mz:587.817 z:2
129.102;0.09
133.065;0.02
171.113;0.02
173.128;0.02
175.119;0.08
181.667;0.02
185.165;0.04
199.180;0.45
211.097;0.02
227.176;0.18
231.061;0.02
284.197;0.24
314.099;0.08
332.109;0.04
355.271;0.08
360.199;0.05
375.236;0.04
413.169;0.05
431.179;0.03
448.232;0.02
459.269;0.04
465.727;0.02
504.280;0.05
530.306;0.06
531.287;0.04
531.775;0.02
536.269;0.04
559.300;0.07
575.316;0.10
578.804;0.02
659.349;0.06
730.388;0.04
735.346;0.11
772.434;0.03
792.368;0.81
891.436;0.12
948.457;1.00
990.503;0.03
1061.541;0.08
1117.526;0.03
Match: LLGVGC(+57.02)AETVR
Confidence in the match: very strong, 99%
Modifications: carbamidomethylation on C6
Formula: C49H87N15O16S
Calculated monoisotopic mass: 1173.6176 Da
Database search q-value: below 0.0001
Source protein: Insertion element IS6110 uncharacterized 12.0 kDa protein (Rv0795, P9WKH5)
Order not shown by the fragments: T9-V10
Matched peaks:
internal LG	171.113
y1+	175.119
a2+	199.180
b2+	227.176
b3+	284.197
y3+	375.236
y9-H2O++	465.727
y4+	504.280
y5+	575.316
y6+	735.346
y7+	792.368
y8+	891.436
y9+	948.457
y10+	1061.541
Probable second peptide in the scan: DDTVIVDGGGTAEAVANR, 3+, precursor 587.29. Ions: b2+ 231.061, b3+ 332.109, y3+ 360.199, b4+ 431.179, y4+ 459.269, y5+ 530.306, y6+ 659.349, y7+ 730.388, y12+ 1117.526

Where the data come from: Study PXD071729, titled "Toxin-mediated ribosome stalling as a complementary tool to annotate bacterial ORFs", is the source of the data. Sample: Mycobacterium tuberculosis H37Rv. The study uses induction of the ribosome-stalling toxin VapC4 in Mycobacterium tuberculosis to find newly synthesized proteins and help annotate open reading frames. A vapC4 expression plasmid was induced (or not) with anhydrotetracycline in a parental strain and a vapBC4 deletion strain, and nascent proteins were labelled and enriched. The digest was prepared with trypsin. Spectra from Orbitrap Eclipse.